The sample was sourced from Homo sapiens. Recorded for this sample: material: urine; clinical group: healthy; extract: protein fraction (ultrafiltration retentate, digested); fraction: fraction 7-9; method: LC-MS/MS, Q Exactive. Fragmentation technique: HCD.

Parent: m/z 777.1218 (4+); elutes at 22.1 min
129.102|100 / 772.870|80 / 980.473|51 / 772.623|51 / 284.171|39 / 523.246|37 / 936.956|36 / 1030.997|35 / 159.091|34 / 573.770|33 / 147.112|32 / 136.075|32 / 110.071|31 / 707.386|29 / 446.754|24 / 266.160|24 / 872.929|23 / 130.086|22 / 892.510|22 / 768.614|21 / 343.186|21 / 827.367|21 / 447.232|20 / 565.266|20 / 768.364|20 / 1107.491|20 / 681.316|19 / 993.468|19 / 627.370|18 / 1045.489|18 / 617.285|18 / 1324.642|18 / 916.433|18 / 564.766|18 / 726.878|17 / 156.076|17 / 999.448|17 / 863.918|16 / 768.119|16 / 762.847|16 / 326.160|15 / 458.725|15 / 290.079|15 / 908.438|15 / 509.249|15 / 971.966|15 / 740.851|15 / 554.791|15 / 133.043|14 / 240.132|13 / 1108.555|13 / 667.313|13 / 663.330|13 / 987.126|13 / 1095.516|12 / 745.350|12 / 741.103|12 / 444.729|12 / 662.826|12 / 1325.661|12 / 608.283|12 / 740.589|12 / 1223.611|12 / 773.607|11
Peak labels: {"imm(H)": 110.071, "y1-H2O": 129.102, "y1-NH3": 130.086, "imm(C(cam))": 133.043, "imm(Y)": 136.075, "y1": 147.112, "imm(W)": 159.091, "y2-H2O": 266.160, "y2": 284.171, "internal-C(cam)E": 290.079, "b2-NH3": 326.160, "b2": 343.186, "y7²⁺": 446.754, "y3": 447.232, "b7²⁺": 458.725, "b8²⁺": 523.246, "y9²⁺": 554.791, "b9-H2O²⁺": 564.766, "b9-H2O²⁺ isotope": 565.266, "b9²⁺": 573.770, "b10-H2O²⁺": 608.283, "b10²⁺": 617.285, "b5": 627.370, "y11²⁺": 662.826, "y11²⁺ isotope": 663.330, "b12²⁺": 681.316, "y5": 707.386, "y12²⁺": 726.878, "b13²⁺": 762.847, "precursor-H2O⁴⁺": 772.623, "precursor-NH3⁴⁺": 772.870, "b14²⁺": 827.367, "y14-H2O²⁺": 863.918, "y14²⁺": 872.929, "y15²⁺": 908.438, "y16²⁺": 936.956, "y17-NH3²⁺": 971.966, "y17²⁺": 980.473, "b25³⁺": 987.126, "b17²⁺": 999.448, "y18²⁺": 1030.997, "b8": 1045.489, "y19²⁺": 1095.516, "b19²⁺": 1107.491, "y10": 1223.611, "y11": 1324.642}
Best hit: WRKGVC(cam)EETSGAYEKTDTDGKFLYHK 99%
PTMs: carbamidomethylation on C6; Calculated monoisotopic mass: 3104.4662 Da; Matched intensity: 81%; Source protein: Protein AMBP (AMBP, P02760); Location: 86-111; Measured neutral mass: 3104.458 Da; Order taken from the database: W1-R2, K3-V5, C6-E7, T18-D19, G20-K21, F22-L23